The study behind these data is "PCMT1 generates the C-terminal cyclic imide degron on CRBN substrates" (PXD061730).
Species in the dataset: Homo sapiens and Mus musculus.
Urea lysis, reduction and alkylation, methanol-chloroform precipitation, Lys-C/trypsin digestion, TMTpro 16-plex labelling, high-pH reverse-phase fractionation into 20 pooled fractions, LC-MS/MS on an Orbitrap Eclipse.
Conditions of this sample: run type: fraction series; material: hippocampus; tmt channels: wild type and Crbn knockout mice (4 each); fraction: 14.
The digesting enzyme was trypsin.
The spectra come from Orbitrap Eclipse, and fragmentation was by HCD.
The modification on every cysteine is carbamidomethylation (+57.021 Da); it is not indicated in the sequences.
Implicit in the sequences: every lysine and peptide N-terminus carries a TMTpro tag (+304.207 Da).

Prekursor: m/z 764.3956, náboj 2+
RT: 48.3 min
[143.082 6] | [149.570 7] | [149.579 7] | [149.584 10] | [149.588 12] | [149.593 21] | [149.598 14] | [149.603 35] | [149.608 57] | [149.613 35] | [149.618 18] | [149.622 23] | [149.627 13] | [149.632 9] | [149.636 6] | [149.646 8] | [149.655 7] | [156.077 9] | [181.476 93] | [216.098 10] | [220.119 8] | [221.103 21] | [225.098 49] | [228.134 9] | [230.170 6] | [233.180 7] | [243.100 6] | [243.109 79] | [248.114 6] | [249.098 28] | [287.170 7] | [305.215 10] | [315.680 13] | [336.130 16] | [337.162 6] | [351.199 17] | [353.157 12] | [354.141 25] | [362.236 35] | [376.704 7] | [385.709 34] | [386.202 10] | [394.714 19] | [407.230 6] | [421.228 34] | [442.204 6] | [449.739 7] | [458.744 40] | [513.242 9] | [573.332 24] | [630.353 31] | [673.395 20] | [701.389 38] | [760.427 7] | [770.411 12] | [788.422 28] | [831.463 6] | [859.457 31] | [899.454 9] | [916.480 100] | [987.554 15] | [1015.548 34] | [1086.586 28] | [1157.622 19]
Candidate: GPNGASAGVAAQHS
Chance of being right: 0.99
Formula: C57[13C]7H103N19[15N]2O22
Error: +0.3 ppm
Backbone bonds with an ion: 11 of 13
Observed mass: 1526.777 Da
Peptide ends: one end was not made by the enzyme
Labelled peaks:
143.082  internal AA
216.098  internal GAS
225.098  y(2)-H2O
228.134  internal AGV
243.109  y(2)
305.215  intact tag
337.162  internal AQH
353.157  y(3)-H2O
354.141  y(3)-NH3
362.236  b(1)
442.204  y(4)
513.242  y(5)
573.332  b(3)
630.353  b(4)
673.395  a(5)
701.389  b(5)
760.427  a(6)
770.411  b(6)-H2O
788.422  b(6)
831.463  a(7)
859.457  b(7)
899.454  b(8)-NH3
916.480  b(8)
987.554  a(9)
1015.548  b(9)
1086.586  b(10)
1157.622  b(11)